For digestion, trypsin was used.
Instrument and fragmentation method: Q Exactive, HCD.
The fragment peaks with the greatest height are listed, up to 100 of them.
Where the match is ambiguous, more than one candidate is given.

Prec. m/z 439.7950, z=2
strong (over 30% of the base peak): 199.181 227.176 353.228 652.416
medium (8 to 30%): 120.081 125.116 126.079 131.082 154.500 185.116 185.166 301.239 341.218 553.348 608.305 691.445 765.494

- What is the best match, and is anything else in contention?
  LLVSLPTK[+8.0142] - 0.99

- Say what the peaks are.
  * 199.18 = a2
* 227.18 = b2
* 353.23 = y3
* 553.35 = y5
* 652.42 = y6
* 765.49 = y7

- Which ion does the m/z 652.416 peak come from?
  The peak at m/z 652.416 belongs to y6, i.e. the last 6 residues (VSLPTK), charge 1+.

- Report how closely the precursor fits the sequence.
  theoretical_mz=439.7937; error=+3.0 ppm.